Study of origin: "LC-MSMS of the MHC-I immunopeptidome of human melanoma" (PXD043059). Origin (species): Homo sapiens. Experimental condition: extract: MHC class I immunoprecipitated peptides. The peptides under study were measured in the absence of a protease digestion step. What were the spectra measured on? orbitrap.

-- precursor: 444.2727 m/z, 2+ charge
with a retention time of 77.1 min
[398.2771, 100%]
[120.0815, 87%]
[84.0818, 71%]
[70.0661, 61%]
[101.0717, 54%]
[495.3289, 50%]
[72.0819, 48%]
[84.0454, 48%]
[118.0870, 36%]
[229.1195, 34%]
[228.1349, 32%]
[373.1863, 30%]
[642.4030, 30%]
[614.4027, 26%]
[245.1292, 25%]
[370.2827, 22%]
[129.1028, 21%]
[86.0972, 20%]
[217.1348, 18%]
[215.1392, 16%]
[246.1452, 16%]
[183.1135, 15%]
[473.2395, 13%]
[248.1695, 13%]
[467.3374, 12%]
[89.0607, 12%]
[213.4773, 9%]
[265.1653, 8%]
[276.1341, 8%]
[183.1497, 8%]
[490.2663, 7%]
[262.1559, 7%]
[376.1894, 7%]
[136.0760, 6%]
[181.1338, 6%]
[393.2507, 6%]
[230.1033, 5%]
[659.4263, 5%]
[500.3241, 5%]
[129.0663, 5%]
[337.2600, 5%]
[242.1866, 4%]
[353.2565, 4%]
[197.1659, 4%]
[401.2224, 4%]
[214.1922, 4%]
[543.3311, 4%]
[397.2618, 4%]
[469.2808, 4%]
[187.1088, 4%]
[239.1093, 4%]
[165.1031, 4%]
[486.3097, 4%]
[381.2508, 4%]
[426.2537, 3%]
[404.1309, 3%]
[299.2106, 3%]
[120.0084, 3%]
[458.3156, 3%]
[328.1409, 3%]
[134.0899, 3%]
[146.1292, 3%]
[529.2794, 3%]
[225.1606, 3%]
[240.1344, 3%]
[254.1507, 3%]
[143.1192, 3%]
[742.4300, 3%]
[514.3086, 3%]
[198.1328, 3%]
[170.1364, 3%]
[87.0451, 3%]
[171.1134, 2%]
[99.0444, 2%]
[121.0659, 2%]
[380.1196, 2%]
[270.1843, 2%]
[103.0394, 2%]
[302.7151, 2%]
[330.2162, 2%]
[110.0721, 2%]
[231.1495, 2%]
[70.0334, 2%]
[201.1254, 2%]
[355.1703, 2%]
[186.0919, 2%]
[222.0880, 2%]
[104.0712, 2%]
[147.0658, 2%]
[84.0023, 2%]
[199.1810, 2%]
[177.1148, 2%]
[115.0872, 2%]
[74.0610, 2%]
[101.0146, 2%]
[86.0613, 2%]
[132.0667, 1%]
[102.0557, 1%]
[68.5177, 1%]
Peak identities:
118.0870  y(1)+
246.1452  y(2)+
490.2663  y(4)+
242.1866  b(2)+
299.2106  b(3)+
398.2771  b(4)+
495.3289  b(5)+
248.1695  b(5)++
642.4030  b(6)+
228.1349  y(2)-H2O+
229.1195  y(2)-NH3+
376.1894  y(3)-NH3+
473.2395  y(4)-NH3+
225.1606  b(2)-NH3+
381.2508  b(4)-NH3+
214.1922  a(2)+
370.2827  a(4)+
467.3374  a(5)+
614.4027  a(6)+
143.1192  internal LG-CO
171.1134  internal LG
217.1348  internal PF-CO
245.1292  internal PF
254.1507  internal GVP
270.1843  internal LGV
276.1341  internal FQ
373.1863  internal PFQ
401.2224  internal GVPF
70.0661  imm. P
72.0819  imm. V
84.0454  imm. Q-NH3
84.0818  imm. K-NH3
86.0972  imm. L/I
101.0717  imm. Q
120.0815  imm. F
Peptide: KLGVPFQV
Est. probability: 99%
PTMs: none; Calculated monoisotopic mass: 886.5276 Da; Mass error: +3.6 ppm; Intensity explained: 77%; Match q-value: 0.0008; Protein match: Bifunctional polynucleotide phosphatase/kinase (PNKP, Q96T60); Taxon: Homo sapiens